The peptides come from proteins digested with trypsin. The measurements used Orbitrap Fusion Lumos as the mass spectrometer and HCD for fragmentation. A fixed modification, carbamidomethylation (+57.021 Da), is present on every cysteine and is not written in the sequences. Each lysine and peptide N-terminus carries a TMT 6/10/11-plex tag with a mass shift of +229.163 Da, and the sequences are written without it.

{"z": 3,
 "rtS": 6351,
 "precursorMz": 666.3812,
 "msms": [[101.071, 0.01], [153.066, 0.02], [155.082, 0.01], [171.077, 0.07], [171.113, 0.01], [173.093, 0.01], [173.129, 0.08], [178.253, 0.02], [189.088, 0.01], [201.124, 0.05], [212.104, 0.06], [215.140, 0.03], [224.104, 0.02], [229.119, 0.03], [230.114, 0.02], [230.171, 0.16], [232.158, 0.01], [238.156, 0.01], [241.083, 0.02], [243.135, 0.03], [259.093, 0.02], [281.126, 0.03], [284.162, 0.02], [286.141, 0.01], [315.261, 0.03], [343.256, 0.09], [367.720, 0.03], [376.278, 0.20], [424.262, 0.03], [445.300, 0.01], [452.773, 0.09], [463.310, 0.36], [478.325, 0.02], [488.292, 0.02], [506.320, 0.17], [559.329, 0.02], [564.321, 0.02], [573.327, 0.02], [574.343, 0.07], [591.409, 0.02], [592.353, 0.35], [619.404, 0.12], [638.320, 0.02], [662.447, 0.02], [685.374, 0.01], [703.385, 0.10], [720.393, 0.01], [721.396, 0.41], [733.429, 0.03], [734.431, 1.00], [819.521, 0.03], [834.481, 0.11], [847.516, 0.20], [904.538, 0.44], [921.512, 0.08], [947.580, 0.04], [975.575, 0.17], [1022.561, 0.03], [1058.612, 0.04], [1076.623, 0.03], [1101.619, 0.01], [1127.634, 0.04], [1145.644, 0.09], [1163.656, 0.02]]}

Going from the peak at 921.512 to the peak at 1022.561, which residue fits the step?
The peaks are 101.049 apart, matching threonine (T) with residue mass 101.048.

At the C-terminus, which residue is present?
K (lysine).

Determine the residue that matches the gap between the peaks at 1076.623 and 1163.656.
The gap is 87.033, which matches serine (S), residue mass 87.032.

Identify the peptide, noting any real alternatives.
* LYIDIGATSLEESK (0.99)

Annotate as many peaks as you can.
376.278 [y(1)], 463.310 [y(2)], 232.158 [y(2)^2], 592.353 [y(3)], 721.396 [y(4)], 834.481 [y(5)], 921.512 [y(6)], 1022.561 [y(7)], 343.256 [b(1)], 506.320 [b(2)], 619.404 [b(3)], 734.431 [b(4)], 847.516 [b(5)], 904.538 [b(6)], 975.575 [b(7)], 1076.623 [b(8)], 1163.656 [b(9)], 445.300 [y(2)-18], 574.343 [y(3)-18], 703.385 [y(4)-18], 1058.612 [b(8)-18], 1145.644 [b(9)-18], 315.261 [a(1)], 478.325 [a(2)], 591.409 [a(3)], 819.521 [a(5)], 947.580 [a(7)], 155.082 [internal AT-18], 171.077 [internal TS-18], 171.113 [internal IG], 173.093 [internal AT], 173.129 [internal SL-28], 189.088 [internal TS], 201.124 [internal SL], 212.104 [internal GAT-18], 215.140 [internal LE-28], 229.119 [internal ID], 230.114 [internal GAT], 241.083 [internal EE-18], 243.135 [internal LE], 259.093 [internal EE], 286.141 [internal DIG], 230.171 [tag ion]

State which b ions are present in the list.
b1, b2, b3, b4, b5, b6, b7, b8 and b9.